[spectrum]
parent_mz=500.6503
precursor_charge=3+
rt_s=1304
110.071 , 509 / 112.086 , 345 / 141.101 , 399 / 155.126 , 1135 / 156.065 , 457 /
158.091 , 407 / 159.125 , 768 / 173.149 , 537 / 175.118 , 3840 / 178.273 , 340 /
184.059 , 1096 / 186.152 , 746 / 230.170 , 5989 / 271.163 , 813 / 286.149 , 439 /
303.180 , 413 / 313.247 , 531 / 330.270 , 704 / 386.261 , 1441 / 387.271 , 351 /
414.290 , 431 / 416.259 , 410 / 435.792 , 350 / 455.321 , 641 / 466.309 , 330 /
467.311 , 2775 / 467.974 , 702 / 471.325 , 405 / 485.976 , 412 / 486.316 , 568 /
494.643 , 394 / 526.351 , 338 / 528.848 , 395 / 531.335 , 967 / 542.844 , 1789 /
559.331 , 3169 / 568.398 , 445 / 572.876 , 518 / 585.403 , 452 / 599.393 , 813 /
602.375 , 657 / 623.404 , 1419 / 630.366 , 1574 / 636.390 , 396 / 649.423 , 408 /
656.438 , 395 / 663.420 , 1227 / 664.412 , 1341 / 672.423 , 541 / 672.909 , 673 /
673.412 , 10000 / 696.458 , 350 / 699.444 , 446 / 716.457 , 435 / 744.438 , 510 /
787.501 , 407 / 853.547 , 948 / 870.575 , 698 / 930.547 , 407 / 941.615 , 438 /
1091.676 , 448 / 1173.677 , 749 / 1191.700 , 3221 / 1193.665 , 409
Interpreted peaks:
175.118 → y1 +R
303.180 → y2 +Q
416.259 → y3 +I
387.271 → y4 2+ +K[TMT6plex]
870.575 → y5 +P
435.792 → y5 2+
941.615 → y6 +A
559.331 → b2 +[TMT6plex]-TK[Succinyl]
630.366 → b3 +A
542.844 → b5 2+ +PK[TMT6plex]
599.393 → b6 2+ +I
663.420 → b7 2+ +Q
158.091 → y1-NH3
286.149 → y2-NH3
853.547 → y5-NH3
271.163 → b2-H2O 2+
531.335 → a2
602.375 → a3
494.643 → prec-H2O 3+
112.086 → R-NH3 immonium
230.170 → cleaved tag
Potential peptides:
* [TMT6plex]-TK[Succinyl]APK[TMT6plex]IQR, probability 90%
Mods: a TMT 6/10/11-plex tag on the N-terminus, succinylation on K2 and a TMT 6/10/11-plex tag on K5; Chemical formula: C61[13C]8H120N16[15N]2O18; Calculated monoisotopic mass: 1498.9237 Da; Matched intensity: 40%; Cleavages seen: 6 of 7; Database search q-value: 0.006; Precursor neutral mass: 1498.929 Da; Order not fixed by the main ion series: T1-K2

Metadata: Species in the dataset: Homo sapiens and Rattus norvegicus. Protease for the digest: Arg-C. Fragmentation was carried out by HCD, with Orbitrap Fusion Lumos as the instrument.